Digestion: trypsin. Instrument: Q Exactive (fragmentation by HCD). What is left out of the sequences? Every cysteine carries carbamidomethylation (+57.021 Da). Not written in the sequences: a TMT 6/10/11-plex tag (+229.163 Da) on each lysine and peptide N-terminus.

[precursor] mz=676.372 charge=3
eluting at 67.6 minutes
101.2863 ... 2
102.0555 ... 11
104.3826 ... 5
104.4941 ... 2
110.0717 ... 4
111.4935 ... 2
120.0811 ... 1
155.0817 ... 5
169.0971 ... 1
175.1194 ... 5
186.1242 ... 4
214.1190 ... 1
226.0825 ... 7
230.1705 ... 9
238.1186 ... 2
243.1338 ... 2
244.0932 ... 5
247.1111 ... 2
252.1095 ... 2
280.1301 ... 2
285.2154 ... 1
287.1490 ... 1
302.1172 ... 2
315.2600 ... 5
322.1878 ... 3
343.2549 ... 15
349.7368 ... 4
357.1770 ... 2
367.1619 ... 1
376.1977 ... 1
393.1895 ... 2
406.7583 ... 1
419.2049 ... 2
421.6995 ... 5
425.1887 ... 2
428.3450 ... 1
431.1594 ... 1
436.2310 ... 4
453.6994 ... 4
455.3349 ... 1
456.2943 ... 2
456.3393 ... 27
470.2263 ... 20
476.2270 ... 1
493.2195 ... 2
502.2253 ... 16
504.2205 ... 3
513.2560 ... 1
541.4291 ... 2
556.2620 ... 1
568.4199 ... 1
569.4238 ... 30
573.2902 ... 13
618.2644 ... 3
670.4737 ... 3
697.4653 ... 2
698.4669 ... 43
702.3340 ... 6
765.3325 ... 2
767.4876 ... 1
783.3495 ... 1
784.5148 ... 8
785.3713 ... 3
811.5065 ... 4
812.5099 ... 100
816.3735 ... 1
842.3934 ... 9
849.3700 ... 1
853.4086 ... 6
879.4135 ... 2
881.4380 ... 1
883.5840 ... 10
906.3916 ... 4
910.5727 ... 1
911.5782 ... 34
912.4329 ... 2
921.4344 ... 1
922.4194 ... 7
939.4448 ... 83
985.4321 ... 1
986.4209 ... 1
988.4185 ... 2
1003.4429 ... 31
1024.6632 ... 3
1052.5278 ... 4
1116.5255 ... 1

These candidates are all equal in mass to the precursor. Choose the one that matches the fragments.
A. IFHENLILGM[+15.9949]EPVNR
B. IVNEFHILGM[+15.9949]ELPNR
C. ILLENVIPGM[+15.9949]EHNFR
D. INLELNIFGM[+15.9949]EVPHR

C; ILLENVIPGM[+15.9949]EHNFR. b and y ions matched to peaks: 2 for A, 2 for B, 20 for C and 3 for D.

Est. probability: 0.99
Peak identities: immonium E at 102.0555 | immonium H at 110.0717 | immonium F at 120.0811 | int. PG at 155.0817 | y1 at 175.1194 | int. NV-CO at 186.1242 | int. NV at 214.1190 | int. EN-H2O at 226.0825 | whole tag at 230.1705 | int. LE at 243.1338 | int. EN at 244.0932 | int. HN at 252.1095 | y4++ at 287.1490 | int. PGM[+15.9949] at 302.1172 | a1 at 315.2600 | y2 at 322.1878 | b1 at 343.2549 | int. LEN at 357.1770 | y6-CH4SO++ at 393.1895 | y3-NH3 at 419.2049 | y7-CH4SO++ at 421.6995 | y6++ at 425.1887 | a2 at 428.3450 | int. PGM[+15.9949]E at 431.1594 | y3 at 436.2310 | y7++ at 453.6994 | b2 at 456.3393 | y8-CH4SO++ at 470.2263 | y8-H2O++ at 493.2195 | y8++ at 502.2253 | a3 at 541.4291 | y4-NH3 at 556.2620 | b3 at 569.4238 | y4 at 573.2902 | a4 at 670.4737 | b4 at 698.4669 | y5 at 702.3340 | a5 at 784.5148 | y6-CH4SO at 785.3713 | b5 at 812.5099 | y7-CH4SO at 842.3934 | y6 at 849.3700 | a6 at 883.5840 | y7 at 906.3916 | b6 at 911.5782 | y8-CH4SO at 939.4448 | y8-H2O at 985.4321 | y8-NH3 at 986.4209 | y8 at 1003.4429 | b7 at 1024.6632 | y9-CH4SO at 1052.5278 | y9 at 1116.5255